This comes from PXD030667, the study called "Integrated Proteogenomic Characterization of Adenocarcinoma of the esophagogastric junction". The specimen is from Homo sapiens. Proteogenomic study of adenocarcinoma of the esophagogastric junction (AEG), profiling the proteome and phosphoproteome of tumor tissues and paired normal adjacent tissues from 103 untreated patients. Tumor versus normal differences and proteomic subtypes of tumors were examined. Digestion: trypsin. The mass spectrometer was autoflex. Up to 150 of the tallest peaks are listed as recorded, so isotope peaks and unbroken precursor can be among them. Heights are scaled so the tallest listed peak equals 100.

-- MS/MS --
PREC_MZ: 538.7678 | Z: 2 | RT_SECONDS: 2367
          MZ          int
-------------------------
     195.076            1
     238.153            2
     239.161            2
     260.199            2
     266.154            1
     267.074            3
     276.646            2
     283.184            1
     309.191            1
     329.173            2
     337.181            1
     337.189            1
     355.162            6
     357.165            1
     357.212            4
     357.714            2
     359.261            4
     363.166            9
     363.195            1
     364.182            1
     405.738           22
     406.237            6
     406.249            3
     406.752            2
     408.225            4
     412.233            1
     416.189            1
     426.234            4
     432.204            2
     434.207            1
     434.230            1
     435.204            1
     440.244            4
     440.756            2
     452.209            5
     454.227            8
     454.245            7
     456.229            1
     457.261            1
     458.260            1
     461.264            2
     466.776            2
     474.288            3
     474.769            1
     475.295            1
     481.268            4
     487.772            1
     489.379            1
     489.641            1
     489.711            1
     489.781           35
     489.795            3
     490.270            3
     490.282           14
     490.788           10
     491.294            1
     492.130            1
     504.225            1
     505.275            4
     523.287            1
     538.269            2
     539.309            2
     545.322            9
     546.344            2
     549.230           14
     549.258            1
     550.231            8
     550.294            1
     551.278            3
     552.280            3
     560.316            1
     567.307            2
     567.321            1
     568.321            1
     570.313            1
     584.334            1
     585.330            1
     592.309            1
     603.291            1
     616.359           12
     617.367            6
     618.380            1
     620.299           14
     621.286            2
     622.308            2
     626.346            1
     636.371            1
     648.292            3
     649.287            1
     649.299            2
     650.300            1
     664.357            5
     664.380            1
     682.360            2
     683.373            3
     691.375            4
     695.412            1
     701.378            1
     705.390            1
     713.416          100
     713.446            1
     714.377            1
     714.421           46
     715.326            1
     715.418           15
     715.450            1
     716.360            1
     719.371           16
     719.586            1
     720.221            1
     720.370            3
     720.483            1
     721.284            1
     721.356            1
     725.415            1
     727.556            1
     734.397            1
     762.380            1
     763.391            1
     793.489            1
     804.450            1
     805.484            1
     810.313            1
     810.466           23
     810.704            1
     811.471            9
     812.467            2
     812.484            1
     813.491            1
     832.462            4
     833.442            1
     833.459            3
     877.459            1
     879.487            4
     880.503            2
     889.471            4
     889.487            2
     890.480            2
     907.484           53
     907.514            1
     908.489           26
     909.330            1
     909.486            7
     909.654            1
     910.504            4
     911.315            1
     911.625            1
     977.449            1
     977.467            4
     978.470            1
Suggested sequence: VS[+79.9663]PPAADVLK, very strong
Mods: phosphorylation on S2
Explained intensity: 59%
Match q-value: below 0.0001
Precursor neutral mass: 1075.521 Da
Ions assigned: [(713.416, "y7"), (714.421, "y7 13C"), (489.781, "p-H3PO4²⁺"), (810.466, "y8"), (405.738, "y8²⁺"), (719.371, "b8-H3PO4"), (715.418, "y7 13C2"), (620.299, "b7-H3PO4"), (490.282, "p-H3PO4²⁺ 13C"), (616.359, "y6"), (490.788, "p-H3PO4²⁺ 13C2"), (545.322, "y5"), (811.471, "y8 13C"), (454.227, "int PAADV"), (406.237, "y8²⁺ 13C"), (617.367, "y6 13C"), (355.162, "int PAAD"), (452.209, "int PPAAD"), (357.212, "y7²⁺"), (879.487, "y9-H3PO4"), (832.462, "b9-H3PO4"), (440.244, "y9-H3PO4²⁺"), (977.467, "y9"), (505.275, "b6-H3PO4"), (359.261, "y3"), (267.074, "b2"), (551.278, "int PPAADV"), (474.288, "y4"), (720.370, "b8-H3PO4 13C"), (833.459, "b9-H3PO4 13C"), (567.307, "int PAADVL"), (260.199, "y2"), (357.714, "y7²⁺ 13C"), (363.195, "b4-H3PO4"), (695.412, "y7-H2O"), (475.295, "y4 13C"), (491.294, "p-H3PO4²⁺ 13C3"), (434.230, "b5-H3PO4"), (457.261, "y4-NH3"), (978.470, "y9 13C")]